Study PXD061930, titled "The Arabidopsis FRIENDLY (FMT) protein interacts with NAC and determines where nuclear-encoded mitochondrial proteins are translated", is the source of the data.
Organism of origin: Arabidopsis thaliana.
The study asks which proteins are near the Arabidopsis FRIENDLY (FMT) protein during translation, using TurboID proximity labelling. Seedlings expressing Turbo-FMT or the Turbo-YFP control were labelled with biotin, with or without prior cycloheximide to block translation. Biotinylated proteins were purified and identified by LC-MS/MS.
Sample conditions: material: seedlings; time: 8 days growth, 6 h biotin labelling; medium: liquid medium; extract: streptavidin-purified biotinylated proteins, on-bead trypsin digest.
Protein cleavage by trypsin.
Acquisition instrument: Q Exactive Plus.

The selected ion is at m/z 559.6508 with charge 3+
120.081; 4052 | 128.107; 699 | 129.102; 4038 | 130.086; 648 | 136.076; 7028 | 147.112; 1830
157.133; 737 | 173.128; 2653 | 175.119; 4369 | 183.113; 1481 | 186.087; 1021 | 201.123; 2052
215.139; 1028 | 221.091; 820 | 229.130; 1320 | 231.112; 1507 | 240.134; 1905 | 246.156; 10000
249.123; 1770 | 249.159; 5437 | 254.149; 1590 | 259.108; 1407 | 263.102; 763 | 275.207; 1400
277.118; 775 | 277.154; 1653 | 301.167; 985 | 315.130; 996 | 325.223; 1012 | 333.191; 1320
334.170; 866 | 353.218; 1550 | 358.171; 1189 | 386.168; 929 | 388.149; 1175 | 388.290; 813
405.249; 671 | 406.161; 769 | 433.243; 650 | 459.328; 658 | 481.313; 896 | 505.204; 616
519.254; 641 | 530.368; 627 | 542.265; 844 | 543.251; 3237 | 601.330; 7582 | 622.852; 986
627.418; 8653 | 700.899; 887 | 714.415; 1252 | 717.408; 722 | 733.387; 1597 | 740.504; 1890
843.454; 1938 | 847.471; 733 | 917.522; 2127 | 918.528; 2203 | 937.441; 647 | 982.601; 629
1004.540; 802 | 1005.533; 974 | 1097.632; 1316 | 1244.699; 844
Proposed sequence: IYGVFDNQLPAALKK
Chance of being right: 99%
Monoisotopic mass: 1675.9297 Da; Mass error: +0.5 ppm; Share of listed intensity explained: 43%; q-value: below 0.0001; Precursor neutral mass: 1675.931 Da
Peak assignments:
147.112 → y1
275.207 → y2
388.290 → y3
459.328 → y4
530.368 → y5
627.418 → y6
740.504 → y7
982.601 → y9
1097.632 → y10
1244.699 → y11
622.852 → y11++
700.899 → y13++
277.154 → b2
433.243 → b4
937.441 → b8
129.102 → y1-H2O
130.086 → y1-NH3
249.159 → a2
405.249 → a4
240.134 → int PAA
353.218 → int LPAA
481.313 → int PAALK
505.204 → int FDNQ
120.081 → F immonium
136.076 → Y immonium